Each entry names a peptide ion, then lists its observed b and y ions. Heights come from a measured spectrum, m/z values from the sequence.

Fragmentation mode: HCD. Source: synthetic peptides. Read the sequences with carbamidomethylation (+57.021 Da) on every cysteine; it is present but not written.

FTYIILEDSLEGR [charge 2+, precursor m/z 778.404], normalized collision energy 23
<pre>
175.12;1.8 [y1]
232.14;10.6 [y2]
249.12;10.3 [b2]
361.18;9.1 [y3]
412.19;30.3 [b3]
474.27;5.7 [y4]
516.27;2.2 [y9++]
525.27;39.3 [b4]
561.30;12.6 [y5]
572.81;1.2 [y10++]
638.35;24.6 [b5]
654.35;9.2 [y11++]
676.33;26.9 [y6]
751.44;9.5 [b6]
805.37;59.8 [y7]
880.48;4.2 [b7]
918.45;100.0 [y8]
995.51;2.3 [b8]
1031.54;85.4 [y9]
1082.54;1.7 [b9]
1144.62;23.1 [y10]
1307.68;15.4 [y11]
1324.67;1.5 [b11]
1408.73;1.2 [y12]
</pre>

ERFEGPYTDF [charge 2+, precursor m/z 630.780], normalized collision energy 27
<pre>
166.09;71.3 [y1]
281.11;76.1 [y2]
286.15;7.7 [b2]
310.15;1.1 [b5++]
358.67;20.1 [b6++]
382.16;19.2 [y3]
433.22;6.7 [b3]
440.20;9.7 [b7++]
490.73;24.2 [b8++]
545.22;2.5 [y4]
548.24;8.7 [b9++]
562.26;42.2 [b4]
619.28;57.0 [b5]
642.28;7.4 [y5]
699.30;6.8 [y6]
716.34;6.7 [b6]
828.34;0.6 [y7]
879.40;100.0 [b7]
975.41;0.9 [y8]
980.45;67.5 [b8]
1095.47;77.2 [b9]
</pre>

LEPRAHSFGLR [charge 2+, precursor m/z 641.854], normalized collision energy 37
<pre>
175.12;23.3 [y1]
243.13;3.6 [b2]
288.20;2.5 [y2]
345.22;2.4 [y3]
358.70;2.2 [y6++]
396.21;3.4 [b7++]
492.29;4.6 [y4]
498.26;3.3 [b9++]
520.79;100.0 [y9++]
579.32;7.2 [y5]
716.38;8.2 [y6]
787.42;13.5 [y7]
995.51;3.1 [b9]
</pre>

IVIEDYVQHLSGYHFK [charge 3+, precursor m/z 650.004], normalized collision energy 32
<pre>
147.11;11.5 [y1]
213.16;91.7 [b2]
294.18;27.4 [y2]
326.24;4.5 [b3]
431.24;17.7 [y3]
455.29;1.3 [b4]
494.75;5.3 [y8++]
558.78;3.6 [y9++]
594.30;4.0 [y4]
608.32;8.2 [y10++]
651.32;12.3 [y5]
689.85;22.5 [y11++]
733.38;0.5 [b6]
738.36;35.6 [y6]
747.36;37.2 [y12++]
811.88;48.5 [y13++]
851.44;24.0 [y7]
868.43;100.0 [y14++]
917.96;18.0 [y15++]
988.50;32.9 [y8]
1097.56;1.2 [b9]
1116.56;16.1 [y9]
1215.63;7.8 [y10]
1378.69;2.1 [y11]
1493.72;3.5 [y12]
1622.76;1.0 [y13]
</pre>

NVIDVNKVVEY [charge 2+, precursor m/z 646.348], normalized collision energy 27
<pre>
182.08;34.5 [y1]
214.12;100.0 [b2]
311.12;16.2 [y2]
327.20;25.2 [b3]
392.22;3.1 [b7++]
410.19;6.0 [y3]
441.76;6.0 [b8++]
442.23;17.7 [b4]
491.29;1.8 [b9++]
509.26;0.9 [y4]
539.79;2.3 [y9++]
541.30;10.3 [b5]
555.81;2.1 [b10++]
637.36;8.1 [y5]
751.40;18.5 [y6]
783.44;10.8 [b7]
850.47;15.5 [y7]
882.50;39.9 [b8]
965.49;55.8 [y8]
981.57;50.3 [b9]
1078.58;94.3 [y9]
1110.62;18.1 [b10]
</pre>

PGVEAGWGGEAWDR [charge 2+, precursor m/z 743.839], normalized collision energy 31
<pre>
155.08;60.9 [b2]
175.12;32.8 [y1]
254.15;46.7 [b3]
290.15;7.6 [y2]
383.19;42.3 [b4]
454.23;16.6 [b5]
476.23;2.9 [y3]
511.25;5.8 [b6]
547.26;14.2 [y4]
676.30;3.3 [y5]
697.33;7.2 [b7]
733.33;15.2 [y6]
790.35;81.6 [y7]
976.43;41.7 [y8]
1033.45;100.0 [y9]
1104.49;79.3 [y10]
1233.53;45.0 [y11]
1332.60;8.9 [y12]
1389.62;17.2 [y13]
</pre>

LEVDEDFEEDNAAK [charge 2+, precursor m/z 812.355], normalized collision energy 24
<pre>
147.11;5.7 [y1]
218.15;7.1 [y2]
243.13;100.0 [b2]
289.19;3.8 [y3]
342.20;17.5 [b3]
403.23;8.0 [y4]
457.23;12.6 [b4]
518.26;11.2 [y5]
584.24;2.5 [y10++]
586.27;9.3 [b5]
641.76;1.6 [y11++]
647.30;18.3 [y6]
691.29;31.3 [y12++]
701.30;11.7 [b6]
755.81;5.9 [y13++]
776.34;31.5 [y7]
848.37;4.5 [b7]
923.41;32.5 [y8]
977.41;3.9 [b8]
1038.44;47.0 [y9]
1106.45;2.2 [b9]
1167.48;24.2 [y10]
1221.48;2.1 [b10]
1282.51;66.0 [y11]
1381.58;51.5 [y12]
1406.56;2.2 [b12]
1477.60;0.9 [b13]
1510.62;2.6 [y13]
</pre>

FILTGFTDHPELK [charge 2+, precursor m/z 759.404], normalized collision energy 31
<pre>
147.11;15.1 [y1]
260.20;16.4 [y2]
261.16;100.0 [b2]
374.24;13.9 [b3]
389.24;3.3 [y3]
475.29;5.9 [b4]
486.29;45.3 [y4]
522.26;9.4 [y9++]
572.79;27.1 [y10++]
623.35;31.6 [y5]
629.33;36.5 [y11++]
685.87;6.1 [y12++]
738.38;8.7 [y6]
839.43;25.7 [y7]
986.49;17.1 [y8]
1032.51;7.4 [b9]
1043.52;66.0 [y9]
1144.56;73.4 [y10]
1257.65;65.9 [y11]
</pre>

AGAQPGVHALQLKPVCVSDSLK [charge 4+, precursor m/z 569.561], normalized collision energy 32
<pre>
129.07;34.5 [b2]
147.11;11.5 [y1]
200.10;50.8 [b3]
231.63;0.2 [y4++]
260.20;2.5 [y2]
275.15;0.2 [y5++]
328.16;11.7 [b4]
347.23;11.6 [y3]
359.69;0.7 [b8++]
395.20;0.3 [b9++]
404.70;0.6 [y7++]
425.21;0.3 [b5]
458.59;0.2 [y12+++]
462.26;10.0 [y4]
496.28;0.6 [y13+++]
502.76;30.9 [y9++]
549.29;8.0 [y5]
565.65;7.1 [y15+++]
566.81;5.1 [y10++]
581.30;0.3 [b7]
598.67;2.2 [y16+++]
617.68;5.6 [y17+++]
623.35;2.3 [y11++]
648.36;5.0 [y6]
650.03;100.0 [y18+++]
687.38;35.2 [y12++]
710.38;0.2 [b21+++]
716.39;1.1 [y20+++]
718.36;1.3 [b8]
735.40;5.7 [y21+++]
743.92;6.2 [y13++]
779.44;8.1 [y14++]
808.39;11.1 [y7]
814.44;3.5 [b16++]
847.97;9.3 [y15++]
897.50;1.3 [y16++]
902.48;0.7 [b10]
907.46;3.9 [y8]
926.01;3.4 [y17++]
974.54;17.0 [y18++]
1004.51;38.4 [y9]
1030.54;1.1 [b11]
1038.57;0.3 [y19++]
1132.60;2.3 [y10]
1245.69;1.4 [y11]
1373.75;0.3 [y12]
1486.83;0.4 [y13]
</pre>

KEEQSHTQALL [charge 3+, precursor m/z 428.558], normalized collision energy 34
<pre>
132.10;89.1 [y1]
245.19;7.7 [y2]
258.14;4.1 [b2]
370.17;16.3 [b6++]
387.19;2.3 [b3]
420.70;35.6 [b7++]
484.73;100.0 [b8++]
515.25;1.3 [b4]
520.24;72.2 [b9++]
576.79;2.0 [b10++]
602.28;2.7 [b5]
739.34;9.2 [b6]
840.38;9.7 [b7]
968.44;0.8 [b8]
1039.48;2.6 [b9]
</pre>

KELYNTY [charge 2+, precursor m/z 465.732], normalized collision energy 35
<pre>
182.08;100.0 [y1]
258.14;10.3 [b2]
283.13;24.9 [y2]
371.23;26.1 [b3]
397.17;0.7 [y3]
534.29;19.2 [b4]
648.34;7.8 [b5]
749.38;4.1 [b6]
</pre>

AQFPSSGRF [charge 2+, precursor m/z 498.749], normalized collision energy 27
<pre>
166.09;2.0 [y1]
200.10;75.5 [b2]
322.19;0.2 [y2]
325.67;18.1 [y6++]
347.17;14.5 [b3]
379.21;1.0 [y3]
399.20;23.8 [y7++]
416.21;0.1 [b8++]
444.22;0.2 [b4]
463.23;0.5 [y8++]
466.24;2.1 [y4]
553.27;8.7 [y5]
650.33;100.0 [y6]
797.39;50.2 [y7]
</pre>